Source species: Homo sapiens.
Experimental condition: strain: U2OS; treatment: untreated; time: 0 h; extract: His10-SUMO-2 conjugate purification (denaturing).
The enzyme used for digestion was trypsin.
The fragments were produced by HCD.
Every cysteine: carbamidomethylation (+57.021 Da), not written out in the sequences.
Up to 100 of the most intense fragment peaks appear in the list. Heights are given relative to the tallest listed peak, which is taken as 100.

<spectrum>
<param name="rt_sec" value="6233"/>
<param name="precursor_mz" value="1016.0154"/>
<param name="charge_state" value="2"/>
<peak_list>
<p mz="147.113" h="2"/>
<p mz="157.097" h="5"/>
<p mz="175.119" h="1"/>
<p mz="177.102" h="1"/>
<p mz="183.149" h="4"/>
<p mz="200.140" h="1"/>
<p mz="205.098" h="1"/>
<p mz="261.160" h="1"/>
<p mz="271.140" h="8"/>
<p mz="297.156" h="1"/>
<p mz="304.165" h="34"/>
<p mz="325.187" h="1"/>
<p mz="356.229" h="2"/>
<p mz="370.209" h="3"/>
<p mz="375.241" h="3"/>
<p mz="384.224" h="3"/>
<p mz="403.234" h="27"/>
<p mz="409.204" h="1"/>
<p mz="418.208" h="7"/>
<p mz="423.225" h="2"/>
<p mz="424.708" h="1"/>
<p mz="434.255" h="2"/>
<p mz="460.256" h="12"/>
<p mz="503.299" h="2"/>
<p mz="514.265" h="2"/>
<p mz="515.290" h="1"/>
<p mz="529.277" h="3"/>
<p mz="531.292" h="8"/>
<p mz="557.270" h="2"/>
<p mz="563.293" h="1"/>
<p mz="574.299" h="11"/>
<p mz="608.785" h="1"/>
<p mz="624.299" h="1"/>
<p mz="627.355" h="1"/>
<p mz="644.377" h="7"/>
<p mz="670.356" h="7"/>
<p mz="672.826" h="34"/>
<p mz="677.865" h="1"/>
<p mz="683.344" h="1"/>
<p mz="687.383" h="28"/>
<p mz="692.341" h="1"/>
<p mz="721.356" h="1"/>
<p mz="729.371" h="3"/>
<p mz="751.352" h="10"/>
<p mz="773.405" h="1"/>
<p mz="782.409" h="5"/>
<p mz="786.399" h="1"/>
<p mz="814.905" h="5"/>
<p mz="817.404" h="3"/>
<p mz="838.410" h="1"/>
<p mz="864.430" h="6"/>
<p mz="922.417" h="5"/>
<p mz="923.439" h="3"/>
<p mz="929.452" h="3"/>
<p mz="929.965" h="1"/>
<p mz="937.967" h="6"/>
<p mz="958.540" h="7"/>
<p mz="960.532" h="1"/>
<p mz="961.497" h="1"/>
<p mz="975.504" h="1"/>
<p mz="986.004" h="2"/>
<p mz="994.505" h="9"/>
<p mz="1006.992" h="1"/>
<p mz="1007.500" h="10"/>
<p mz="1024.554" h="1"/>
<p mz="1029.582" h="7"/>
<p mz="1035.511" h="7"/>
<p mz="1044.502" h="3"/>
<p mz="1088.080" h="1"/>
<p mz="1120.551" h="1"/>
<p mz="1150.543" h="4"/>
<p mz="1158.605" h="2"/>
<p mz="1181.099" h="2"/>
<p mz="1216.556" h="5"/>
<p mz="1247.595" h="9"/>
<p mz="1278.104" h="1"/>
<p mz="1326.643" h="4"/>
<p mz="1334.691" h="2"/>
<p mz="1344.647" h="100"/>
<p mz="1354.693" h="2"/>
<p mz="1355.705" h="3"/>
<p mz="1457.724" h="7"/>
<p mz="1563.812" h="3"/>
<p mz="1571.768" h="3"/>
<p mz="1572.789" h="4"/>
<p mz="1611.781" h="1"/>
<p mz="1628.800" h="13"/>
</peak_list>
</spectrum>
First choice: [Carbamyl]-LFVGNLPPDITEEEMRK [0.99]
Calculated monoisotopic mass: 2030.0143 Da
Mass error: +1.0 ppm
Cleavages seen: 13 of 16
Organism: Homo sapiens
Neutral mass: 2030.016 Da
Residues whose order the peaks leave open: I10-E12, M15-R16
Assigned peaks:
147.113 → y1 +K
434.255 → y3 +MR
563.293 → y4 +E
692.341 → y5 +E
1035.511 → y8 +ITE
1150.543 → y9 +D
1247.595 → y10 +P
624.299 → y10++
1344.647 → y11 +P
672.826 → y11++
1457.724 → y12 +L
729.371 → y12++
1571.768 → y13 +N
786.399 → y13++
1628.800 → y14 +G
814.905 → y14++
864.430 → y15++ +V
937.967 → y16++ +F
157.097 → b1 +[Carbamyl]-L
304.165 → b2 +F
403.234 → b3 +V
460.256 → b4 +G
574.299 → b5 +N
687.383 → b6 +L
1326.643 → y11-H2O
1611.781 → y14-NH3
929.452 → y16-NH3++
557.270 → b5-NH3
670.356 → b6-NH3
375.241 → a3
1007.500 → p-NH3++
271.140 → internal VGN
325.187 → internal NLP
384.224 → internal VGNL
418.208 → internal FVGN
423.225 → internal LPPD